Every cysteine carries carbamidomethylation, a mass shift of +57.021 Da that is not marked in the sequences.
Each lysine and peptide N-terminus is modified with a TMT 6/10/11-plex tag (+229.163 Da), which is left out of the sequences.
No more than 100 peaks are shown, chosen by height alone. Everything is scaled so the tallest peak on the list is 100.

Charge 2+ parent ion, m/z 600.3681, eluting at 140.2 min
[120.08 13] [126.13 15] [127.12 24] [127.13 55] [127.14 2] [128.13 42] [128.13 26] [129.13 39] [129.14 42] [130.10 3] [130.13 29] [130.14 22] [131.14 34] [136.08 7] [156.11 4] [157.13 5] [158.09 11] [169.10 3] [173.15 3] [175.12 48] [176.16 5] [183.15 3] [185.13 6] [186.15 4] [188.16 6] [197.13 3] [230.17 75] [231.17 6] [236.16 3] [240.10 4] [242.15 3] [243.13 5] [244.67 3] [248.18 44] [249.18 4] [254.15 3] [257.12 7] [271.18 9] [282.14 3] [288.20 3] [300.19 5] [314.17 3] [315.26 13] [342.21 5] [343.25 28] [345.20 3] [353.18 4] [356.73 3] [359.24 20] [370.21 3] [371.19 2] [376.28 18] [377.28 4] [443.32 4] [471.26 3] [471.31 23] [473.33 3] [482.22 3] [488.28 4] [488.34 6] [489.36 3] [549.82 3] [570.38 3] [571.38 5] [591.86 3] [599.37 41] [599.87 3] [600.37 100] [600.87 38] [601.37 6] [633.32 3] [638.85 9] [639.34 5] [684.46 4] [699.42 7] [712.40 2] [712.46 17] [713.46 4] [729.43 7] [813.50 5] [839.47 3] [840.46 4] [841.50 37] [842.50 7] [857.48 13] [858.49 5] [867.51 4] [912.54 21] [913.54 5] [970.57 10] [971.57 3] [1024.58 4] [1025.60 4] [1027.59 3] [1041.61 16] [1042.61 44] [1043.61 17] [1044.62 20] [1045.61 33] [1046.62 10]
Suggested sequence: LQQLEALR - 0.99
Modifications: only the fixed ones; Precursor error: -1.7 ppm; Share of listed intensity explained: 67%; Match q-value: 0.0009; From protein: Aldehyde dehydrogenase family 3 member A2 (ALDH3A2, P51648); Position in protein: 24-31; Protein's organism: Homo sapiens; Measured neutral mass: 1198.722 Da; Order taken from the database: Q3-L4
Identified fragments: 175.12 -> y(1)+, 288.20 -> y(2)+, 359.24 -> y(3)+, 488.28 -> y(4)+, 729.43 -> y(6)+, 857.48 -> y(7)+, 343.25 -> b(1)+, 471.31 -> b(2)+, 712.46 -> b(4)+, 841.50 -> b(5)+, 912.54 -> b(6)+, 158.09 -> y(1)-NH3+, 271.18 -> y(2)-NH3+, 342.21 -> y(3)-NH3+, 471.26 -> y(4)-NH3+, 712.40 -> y(6)-NH3+, 839.47 -> y(7)-H2O+, 840.46 -> y(7)-NH3+, 315.26 -> a(1)+, 443.32 -> a(2)+, 571.38 -> a(3)+, 684.46 -> a(4)+, 813.50 -> a(5)+, 591.86 -> precursor-NH3++, 600.37 -> precursor++, 314.17 -> LEA internal, 353.18 -> QLE-H2O internal, 370.21 -> QQL internal, 371.19 -> QLE internal, 230.17 -> whole tag, 126.13 -> tag reporter, 127.12 -> tag reporter, 127.13 -> tag reporter, 127.14 -> tag reporter, 128.13 -> tag reporter, 128.13 -> tag reporter, 129.13 -> tag reporter, 129.14 -> tag reporter, 130.13 -> tag reporter, 130.14 -> tag reporter, 131.14 -> tag reporter, 231.17 -> whole tag M+1, 600.87 -> precursor++ M+1, 601.37 -> precursor++ M+2, 713.46 -> b(4)+ M+1, 842.50 -> b(5)+ M+1, 858.49 -> y(7)+ M+1, 913.54 -> b(6)+ M+1

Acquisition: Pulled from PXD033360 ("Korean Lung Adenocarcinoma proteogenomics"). Sample organism: Homo sapiens. The sample: material: lung tissue; clinical group: never-smoker lung adenocarcinoma without EGFR or ALK alteration; extract: tryptic peptides, high-pH reversed-phase fraction, global proteome; fraction: 4. Proteolysis: trypsin. Fragmentation was carried out by HCD, with Q Exactive as the instrument.